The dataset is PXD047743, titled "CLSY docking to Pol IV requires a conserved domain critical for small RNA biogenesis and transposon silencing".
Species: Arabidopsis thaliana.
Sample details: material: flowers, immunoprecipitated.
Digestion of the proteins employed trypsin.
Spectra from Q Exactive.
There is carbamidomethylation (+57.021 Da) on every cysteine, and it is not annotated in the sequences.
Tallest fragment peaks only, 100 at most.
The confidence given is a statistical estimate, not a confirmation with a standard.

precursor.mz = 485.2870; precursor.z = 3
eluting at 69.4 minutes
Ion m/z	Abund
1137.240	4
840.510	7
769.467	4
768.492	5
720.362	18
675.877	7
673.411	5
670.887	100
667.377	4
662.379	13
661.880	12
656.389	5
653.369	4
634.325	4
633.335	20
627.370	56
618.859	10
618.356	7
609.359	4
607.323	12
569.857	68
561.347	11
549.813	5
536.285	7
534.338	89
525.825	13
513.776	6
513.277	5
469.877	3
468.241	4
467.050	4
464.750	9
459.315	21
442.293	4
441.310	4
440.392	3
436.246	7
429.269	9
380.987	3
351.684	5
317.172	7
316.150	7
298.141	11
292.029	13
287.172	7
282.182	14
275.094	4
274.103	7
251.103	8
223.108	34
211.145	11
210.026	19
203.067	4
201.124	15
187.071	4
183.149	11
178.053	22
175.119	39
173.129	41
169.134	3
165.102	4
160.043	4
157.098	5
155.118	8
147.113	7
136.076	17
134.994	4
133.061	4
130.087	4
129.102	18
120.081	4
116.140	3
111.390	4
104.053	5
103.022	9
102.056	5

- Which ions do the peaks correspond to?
  173.129: a2, 175.119: y1, 183.149: internal PL-CO, 187.071: internal DA, 201.124: b2, 203.067: internal SD, 211.145: internal PL, 274.103: internal SDA, 282.182: internal APL, 298.141: b3-H2O, 316.150: b3, 429.269: y7^2, 442.293: y3-NH3, 459.315: y3, 525.825: y9-NH3^2, 534.338: y9^2, 561.347: y10-NH3^2, 569.857: y10^2, 609.359: internal PLAIVD, 618.859: y11-NH3^2, 627.370: y11^2, 656.389: y5-NH3, 661.880: y12-H2O^2, 662.379: y12-NH3^2, 670.887: y12^2, 673.411: y5, 769.467: y6-NH3, 840.510: y7-NH3

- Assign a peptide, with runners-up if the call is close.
  LSDAPLAIVDKRR (firm)

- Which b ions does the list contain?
  b2 and b3.

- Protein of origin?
  Ribose-phosphate pyrophosphokinase 5, chloroplastic (PRS5, O64888), residues 259 to 271 (not unique: other genes encoding it, 5).

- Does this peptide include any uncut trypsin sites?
  Missed cleavages: 2; C-terminal to K11 and R12.

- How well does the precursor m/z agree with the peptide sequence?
  Expected m/z 485.2877; deviation -1.4 ppm.